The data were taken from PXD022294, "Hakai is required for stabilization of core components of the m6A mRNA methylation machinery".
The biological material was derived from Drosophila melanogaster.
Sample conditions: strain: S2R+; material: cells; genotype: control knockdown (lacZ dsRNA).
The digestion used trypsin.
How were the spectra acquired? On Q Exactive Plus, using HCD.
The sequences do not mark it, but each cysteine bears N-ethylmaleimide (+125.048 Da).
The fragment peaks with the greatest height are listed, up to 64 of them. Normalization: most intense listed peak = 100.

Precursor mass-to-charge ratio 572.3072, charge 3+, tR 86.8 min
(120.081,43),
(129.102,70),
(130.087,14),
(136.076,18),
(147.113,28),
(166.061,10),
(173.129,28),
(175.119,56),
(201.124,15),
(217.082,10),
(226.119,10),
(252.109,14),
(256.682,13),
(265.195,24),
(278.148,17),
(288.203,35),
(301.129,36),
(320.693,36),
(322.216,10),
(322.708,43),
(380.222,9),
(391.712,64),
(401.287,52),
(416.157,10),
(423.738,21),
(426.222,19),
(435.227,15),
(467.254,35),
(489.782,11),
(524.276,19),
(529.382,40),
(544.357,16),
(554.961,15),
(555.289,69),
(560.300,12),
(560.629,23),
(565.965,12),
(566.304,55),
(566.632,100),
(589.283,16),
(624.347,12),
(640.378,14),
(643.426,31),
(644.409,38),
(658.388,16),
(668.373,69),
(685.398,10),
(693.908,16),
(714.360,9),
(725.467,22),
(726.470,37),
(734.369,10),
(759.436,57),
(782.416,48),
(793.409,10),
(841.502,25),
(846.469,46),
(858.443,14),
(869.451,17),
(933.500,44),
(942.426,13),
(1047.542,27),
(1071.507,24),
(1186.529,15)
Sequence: [Delta:H(2)C(2)]-VGRDTINSSDDKILR, 75%
Interpreted peaks:
175.119	y1
288.203	y2
401.287	y3
529.382	y4
265.195	y4^2
644.409	y5
322.708	y5^2
759.436	y6
380.222	y6^2
846.469	y7
423.738	y7^2
933.500	y8
467.254	y8^2
1047.542	y9
524.276	y9^2
555.289	b5
278.148	b5^2
668.373	b6
782.416	b7
391.712	b7^2
869.451	b8
435.227	b8^2
1071.507	b10
1186.529	b11
714.360	b13^2
256.682	y4-17^2
426.222	b8-18^2
640.378	a6
566.304	precursor-18^3
566.632	precursor-17^3
217.082	internal DT